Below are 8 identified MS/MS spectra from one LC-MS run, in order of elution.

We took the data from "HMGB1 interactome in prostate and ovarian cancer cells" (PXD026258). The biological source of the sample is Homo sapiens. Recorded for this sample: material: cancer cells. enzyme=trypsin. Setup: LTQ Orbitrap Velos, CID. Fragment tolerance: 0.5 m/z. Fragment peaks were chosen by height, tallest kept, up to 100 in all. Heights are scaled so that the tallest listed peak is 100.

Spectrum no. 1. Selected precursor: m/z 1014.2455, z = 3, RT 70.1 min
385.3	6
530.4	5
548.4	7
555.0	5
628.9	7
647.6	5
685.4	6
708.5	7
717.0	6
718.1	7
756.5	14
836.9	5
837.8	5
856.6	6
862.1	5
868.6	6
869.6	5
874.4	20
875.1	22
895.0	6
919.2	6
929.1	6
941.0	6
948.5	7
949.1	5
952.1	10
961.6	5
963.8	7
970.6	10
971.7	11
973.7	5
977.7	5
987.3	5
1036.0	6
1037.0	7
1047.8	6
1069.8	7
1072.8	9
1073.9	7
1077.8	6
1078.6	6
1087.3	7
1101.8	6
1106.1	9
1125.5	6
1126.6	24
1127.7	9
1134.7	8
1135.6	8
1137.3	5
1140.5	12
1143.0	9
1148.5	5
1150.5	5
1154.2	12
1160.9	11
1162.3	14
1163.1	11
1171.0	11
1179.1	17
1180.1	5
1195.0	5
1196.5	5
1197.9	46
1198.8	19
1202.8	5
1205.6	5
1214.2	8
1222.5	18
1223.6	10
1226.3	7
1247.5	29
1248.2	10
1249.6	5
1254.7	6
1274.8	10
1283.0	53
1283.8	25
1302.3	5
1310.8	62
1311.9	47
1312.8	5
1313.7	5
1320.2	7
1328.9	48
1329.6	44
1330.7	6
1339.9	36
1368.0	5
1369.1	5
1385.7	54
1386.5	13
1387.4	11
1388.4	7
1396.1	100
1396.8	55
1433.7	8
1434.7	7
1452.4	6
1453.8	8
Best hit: HILLAVANDEELNQLLKGVTIASGGVLPR - 0.99
Ions assigned: 385.3 = y3, 548.4 = b5, 647.6 = b6, 685.4 = y7, 756.5 = y8, 862.1 = y17++, 970.6 = y10, 1047.8 = y20++, 1126.6 = y12, 1127.7 = y12 isotope, 1143.0 = b21++, 1162.3 = y22++, 1179.1 = b22++, 1197.9 = y23++, 1205.6 = b11, 1222.5 = b23++, 1247.5 = y24++, 1254.7 = y13, 1283.0 = y25++, 1328.9 = b26++, 1368.0 = y14, 1369.1 = y14 isotope, 1385.7 = b27++, 1396.1 = y27++, 1433.7 = b28++, 1452.4 = y28++

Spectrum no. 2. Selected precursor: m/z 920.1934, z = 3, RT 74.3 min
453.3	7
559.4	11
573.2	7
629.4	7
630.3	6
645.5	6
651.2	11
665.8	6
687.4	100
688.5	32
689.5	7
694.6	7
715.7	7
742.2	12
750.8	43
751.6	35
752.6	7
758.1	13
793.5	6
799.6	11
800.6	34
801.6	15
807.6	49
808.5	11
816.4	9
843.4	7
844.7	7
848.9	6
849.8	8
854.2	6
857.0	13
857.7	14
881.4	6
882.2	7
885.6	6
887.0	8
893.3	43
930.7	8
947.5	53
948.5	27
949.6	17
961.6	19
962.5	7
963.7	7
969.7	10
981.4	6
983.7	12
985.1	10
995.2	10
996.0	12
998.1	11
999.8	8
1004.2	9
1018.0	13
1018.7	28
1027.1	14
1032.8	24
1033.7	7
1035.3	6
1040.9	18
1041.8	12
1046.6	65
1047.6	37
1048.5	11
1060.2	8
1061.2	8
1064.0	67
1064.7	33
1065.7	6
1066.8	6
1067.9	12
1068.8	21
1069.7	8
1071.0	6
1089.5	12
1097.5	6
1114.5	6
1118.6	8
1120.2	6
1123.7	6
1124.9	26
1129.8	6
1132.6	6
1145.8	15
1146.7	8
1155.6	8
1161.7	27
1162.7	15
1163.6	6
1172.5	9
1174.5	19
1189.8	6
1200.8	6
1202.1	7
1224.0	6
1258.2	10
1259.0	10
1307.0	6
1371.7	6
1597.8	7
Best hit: AQLVVIAHDVDPIELVVFLPALCRK - 0.90
Ions assigned: 687.4 = y6, 688.5 = y6 isotope, 694.6 = y12++, 742.2 = b14-H2O++ or y13-H2O++, 750.8 = b14++ or y13++, 799.6 = y14++, 800.6 = y7, 801.6 = y7 isotope, 807.6 = b15++, 816.4 = y22+++, 857.0 = y15++ or b16++, 947.5 = y8 or b9, 1032.8 = y18++, 1046.6 = y9 or b10, 1124.9 = y20++, 1145.8 = y10, 1146.7 = y10 isotope, 1161.7 = b11, 1162.7 = b11 isotope, 1174.5 = y21++, 1307.0 = b24++, 1371.7 = b13

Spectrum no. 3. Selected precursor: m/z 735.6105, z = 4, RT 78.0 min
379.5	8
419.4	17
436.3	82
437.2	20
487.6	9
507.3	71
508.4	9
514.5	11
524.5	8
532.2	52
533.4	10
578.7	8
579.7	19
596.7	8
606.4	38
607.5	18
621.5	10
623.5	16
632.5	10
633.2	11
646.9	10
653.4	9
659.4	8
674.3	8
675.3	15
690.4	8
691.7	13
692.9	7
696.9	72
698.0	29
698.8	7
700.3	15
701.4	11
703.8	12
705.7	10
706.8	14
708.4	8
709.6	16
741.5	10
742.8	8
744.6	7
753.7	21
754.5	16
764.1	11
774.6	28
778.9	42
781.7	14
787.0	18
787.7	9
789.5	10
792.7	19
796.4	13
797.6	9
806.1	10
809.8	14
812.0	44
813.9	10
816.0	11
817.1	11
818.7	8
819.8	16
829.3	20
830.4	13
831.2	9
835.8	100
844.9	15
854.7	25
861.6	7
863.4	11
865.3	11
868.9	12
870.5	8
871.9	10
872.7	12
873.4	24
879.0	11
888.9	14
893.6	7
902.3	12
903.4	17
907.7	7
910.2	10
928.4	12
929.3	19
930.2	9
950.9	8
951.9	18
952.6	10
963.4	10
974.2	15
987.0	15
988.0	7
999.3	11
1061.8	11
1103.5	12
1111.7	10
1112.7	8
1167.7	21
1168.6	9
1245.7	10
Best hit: ITAFVPNDGCLNFIEENDEVLVAGFGR - 0.90
Ions assigned: 379.5 = y3, 436.3 = y4, 437.2 = y4 isotope, 507.3 = y5, 508.4 = y5 isotope, 532.2 = b5, 533.4 = b5 isotope, 606.4 = y6, 607.5 = y6 isotope, 696.9 = b13++, 744.6 = b14-H2O++, 753.7 = b14++, 774.6 = y14++, 1167.7 = b21++, 1245.7 = b12

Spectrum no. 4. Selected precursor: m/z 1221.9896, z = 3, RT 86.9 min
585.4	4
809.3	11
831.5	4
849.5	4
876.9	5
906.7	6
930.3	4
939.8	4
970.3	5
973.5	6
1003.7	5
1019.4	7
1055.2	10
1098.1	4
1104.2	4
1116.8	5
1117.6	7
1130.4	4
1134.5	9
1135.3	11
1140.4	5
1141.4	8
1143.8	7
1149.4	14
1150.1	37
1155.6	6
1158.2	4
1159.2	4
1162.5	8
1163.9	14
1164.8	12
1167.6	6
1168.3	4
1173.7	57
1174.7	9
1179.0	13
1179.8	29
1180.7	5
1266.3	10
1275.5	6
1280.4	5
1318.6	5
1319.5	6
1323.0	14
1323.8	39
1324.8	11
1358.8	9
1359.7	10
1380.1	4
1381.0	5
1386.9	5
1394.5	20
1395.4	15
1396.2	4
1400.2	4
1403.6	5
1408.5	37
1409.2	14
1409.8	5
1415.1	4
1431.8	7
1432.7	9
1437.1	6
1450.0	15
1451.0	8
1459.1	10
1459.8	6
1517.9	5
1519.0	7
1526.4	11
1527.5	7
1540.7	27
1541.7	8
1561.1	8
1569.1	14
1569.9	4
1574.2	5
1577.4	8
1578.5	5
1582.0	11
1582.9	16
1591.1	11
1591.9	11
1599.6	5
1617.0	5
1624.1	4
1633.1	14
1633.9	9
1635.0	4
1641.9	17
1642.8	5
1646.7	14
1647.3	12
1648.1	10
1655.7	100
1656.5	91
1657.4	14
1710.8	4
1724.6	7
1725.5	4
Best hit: ISGLIYEETRGVLKVFLENVIRDAVTYTEHAK - 0.99
Ions assigned: 585.4 = y5, 831.5 = y7-H2O, 849.5 = y7, 1003.7 = y17++, 1019.4 = y9, 1134.5 = y10, 1150.1 = b30+++, 1162.5 = b10, 1173.7 = y20++, 1318.6 = b12, 1358.8 = b24++, 1403.6 = y12, 1408.5 = b25++, 1431.8 = b13, 1450.0 = b26-H2O++, 1459.1 = b26++, 1540.7 = b27++, 1582.0 = b28-H2O++ or y27-H2O++, 1591.1 = y27++ or b28++, 1617.0 = y14, 1641.9 = b15-NH3, 1642.8 = b15-NH3 isotope, 1647.3 = y28++, 1655.7 = b29++

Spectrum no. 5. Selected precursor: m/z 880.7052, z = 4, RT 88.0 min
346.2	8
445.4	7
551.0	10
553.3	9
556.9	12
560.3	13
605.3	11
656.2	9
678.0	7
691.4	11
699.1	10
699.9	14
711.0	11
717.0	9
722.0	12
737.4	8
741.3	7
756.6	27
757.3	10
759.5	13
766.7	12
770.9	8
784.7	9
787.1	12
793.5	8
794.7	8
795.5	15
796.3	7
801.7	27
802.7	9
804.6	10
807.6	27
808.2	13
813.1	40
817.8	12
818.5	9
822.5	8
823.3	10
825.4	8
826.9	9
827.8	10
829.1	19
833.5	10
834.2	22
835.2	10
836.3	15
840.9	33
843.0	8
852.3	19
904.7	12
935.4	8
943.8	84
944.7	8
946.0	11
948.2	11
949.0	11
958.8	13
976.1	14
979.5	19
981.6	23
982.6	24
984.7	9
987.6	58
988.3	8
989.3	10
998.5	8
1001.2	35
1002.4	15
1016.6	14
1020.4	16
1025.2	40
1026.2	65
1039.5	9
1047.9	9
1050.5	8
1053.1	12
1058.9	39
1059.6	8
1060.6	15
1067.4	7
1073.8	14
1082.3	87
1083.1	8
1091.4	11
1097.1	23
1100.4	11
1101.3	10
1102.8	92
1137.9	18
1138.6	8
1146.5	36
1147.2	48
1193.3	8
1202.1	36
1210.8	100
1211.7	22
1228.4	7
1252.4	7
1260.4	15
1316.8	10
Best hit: TLMVDPSQEVQENYNFLLQLQEELLKELR - 0.90
Ions assigned: 346.2 = b3, 445.4 = b4, 560.3 = b5, 756.6 = y12++, 813.1 = y13++, 817.8 = b14++, 840.9 = y20+++, 943.8 = y15++, 987.6 = y24+++, 1001.2 = b9, 1002.4 = b9 isotope, 1025.2 = y16++, 1026.2 = y25+++, 1058.9 = y26+++, 1082.3 = y17++, 1102.8 = y27+++, 1146.5 = y18++, 1210.8 = y19++, 1228.4 = b11, 1260.4 = y20++

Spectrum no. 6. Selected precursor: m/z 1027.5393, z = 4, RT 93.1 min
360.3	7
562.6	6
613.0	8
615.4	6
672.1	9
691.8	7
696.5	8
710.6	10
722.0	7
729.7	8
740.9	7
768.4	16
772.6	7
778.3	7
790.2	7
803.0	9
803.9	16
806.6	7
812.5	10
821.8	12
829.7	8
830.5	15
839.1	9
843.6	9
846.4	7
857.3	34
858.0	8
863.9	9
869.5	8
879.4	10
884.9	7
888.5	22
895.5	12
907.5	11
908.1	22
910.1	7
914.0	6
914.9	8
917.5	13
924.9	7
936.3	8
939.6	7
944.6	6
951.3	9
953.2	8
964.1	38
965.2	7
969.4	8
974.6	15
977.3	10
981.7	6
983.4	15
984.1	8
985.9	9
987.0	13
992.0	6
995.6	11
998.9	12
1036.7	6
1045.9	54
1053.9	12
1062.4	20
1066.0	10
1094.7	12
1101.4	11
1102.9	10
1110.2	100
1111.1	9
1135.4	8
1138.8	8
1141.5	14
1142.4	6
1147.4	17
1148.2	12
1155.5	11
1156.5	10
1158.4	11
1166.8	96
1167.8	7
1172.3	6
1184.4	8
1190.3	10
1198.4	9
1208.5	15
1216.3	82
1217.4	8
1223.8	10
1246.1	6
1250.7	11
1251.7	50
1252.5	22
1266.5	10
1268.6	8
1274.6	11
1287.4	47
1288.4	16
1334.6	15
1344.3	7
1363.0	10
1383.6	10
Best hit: GNYSERVGAGAPVYLAAVLEYLTAEILELAGNAARDNKK - 0.90
Ions assigned: 806.6 = b7, 839.1 = b17++, 846.4 = b8-NH3, 857.3 = y16++, 888.5 = b18++, 907.5 = y17++, 917.5 = b9-NH3, 964.1 = y18++, 1045.9 = y19++, 1062.4 = b11, 1110.2 = y20++, 1141.5 = b12-H2O, 1142.4 = b12-H2O isotope, 1166.8 = y21++, 1198.4 = b23++, 1216.3 = y22++, 1251.7 = y23++, 1287.4 = y24++

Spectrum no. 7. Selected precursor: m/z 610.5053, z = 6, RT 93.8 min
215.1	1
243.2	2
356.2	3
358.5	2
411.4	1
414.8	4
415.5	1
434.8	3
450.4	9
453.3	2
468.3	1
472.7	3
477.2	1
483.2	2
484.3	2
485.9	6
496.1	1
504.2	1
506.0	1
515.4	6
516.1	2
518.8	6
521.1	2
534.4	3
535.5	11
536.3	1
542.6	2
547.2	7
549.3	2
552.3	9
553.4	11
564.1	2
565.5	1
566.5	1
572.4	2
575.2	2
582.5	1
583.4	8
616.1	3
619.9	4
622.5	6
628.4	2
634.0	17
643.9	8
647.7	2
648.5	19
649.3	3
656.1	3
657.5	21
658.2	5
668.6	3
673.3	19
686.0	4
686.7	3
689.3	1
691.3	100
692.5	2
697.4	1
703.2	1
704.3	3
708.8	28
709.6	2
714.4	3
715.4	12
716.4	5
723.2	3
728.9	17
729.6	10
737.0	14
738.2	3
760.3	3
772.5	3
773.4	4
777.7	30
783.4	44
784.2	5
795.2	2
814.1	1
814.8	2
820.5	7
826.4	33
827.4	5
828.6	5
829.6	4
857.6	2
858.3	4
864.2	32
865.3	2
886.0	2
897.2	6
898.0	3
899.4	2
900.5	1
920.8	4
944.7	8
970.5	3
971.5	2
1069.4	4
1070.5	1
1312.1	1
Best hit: VGAGAPVYLAAVLEYLTAEILELAGNAARDNKKTR - 0.99
Ions assigned: 356.2 = b5, 450.4 = b10++ or y7-H2O++, 453.3 = b6, 515.4 = y4-NH3, 535.5 = b12++, 552.3 = b7, 634.0 = y17+++, 657.5 = y18+++, 691.3 = y19+++, 715.4 = b8, 716.4 = b8 isotope, 728.9 = y20+++, 783.4 = y21+++, 826.4 = y22+++, 864.2 = y23+++

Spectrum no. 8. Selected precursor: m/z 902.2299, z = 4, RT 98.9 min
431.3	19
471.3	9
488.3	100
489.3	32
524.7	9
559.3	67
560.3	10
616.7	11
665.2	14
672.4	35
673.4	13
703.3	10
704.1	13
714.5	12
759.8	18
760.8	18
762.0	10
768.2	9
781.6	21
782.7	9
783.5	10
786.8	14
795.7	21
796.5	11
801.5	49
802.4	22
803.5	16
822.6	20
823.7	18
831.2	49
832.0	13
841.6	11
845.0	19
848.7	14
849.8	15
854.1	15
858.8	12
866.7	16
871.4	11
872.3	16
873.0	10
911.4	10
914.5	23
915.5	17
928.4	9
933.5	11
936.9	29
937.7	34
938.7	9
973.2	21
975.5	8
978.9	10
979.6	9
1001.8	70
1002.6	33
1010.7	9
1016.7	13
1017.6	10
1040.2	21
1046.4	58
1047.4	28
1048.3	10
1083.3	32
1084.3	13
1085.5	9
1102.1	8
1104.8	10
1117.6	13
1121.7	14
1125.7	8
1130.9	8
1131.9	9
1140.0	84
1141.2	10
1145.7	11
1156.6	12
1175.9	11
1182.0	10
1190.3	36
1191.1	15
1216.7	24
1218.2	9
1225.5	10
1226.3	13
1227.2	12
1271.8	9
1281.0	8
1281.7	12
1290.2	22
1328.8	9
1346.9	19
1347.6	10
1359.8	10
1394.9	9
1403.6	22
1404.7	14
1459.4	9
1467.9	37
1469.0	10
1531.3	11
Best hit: GNYAERVGAGAPVYLAAVLEYLTAEILELAGNAAR - 0.99
Ions assigned: 431.3 = y4, 488.3 = y5, 489.3 = y5 isotope, 559.3 = y6, 560.3 = y6 isotope, 672.4 = y7, 673.4 = y7 isotope, 783.5 = y8-H2O, 795.7 = b16++, 801.5 = y8, 802.4 = y8 isotope, 831.2 = b17++, 914.5 = y9, 915.5 = y9 isotope, 975.5 = b10, 1001.8 = b20++, 1083.3 = b21++, 1140.0 = b22++, 1156.6 = y11, 1190.3 = b23++, 1290.2 = b25++, 1328.8 = y13, 1346.9 = b26++, 1403.6 = b27++, 1467.9 = b28++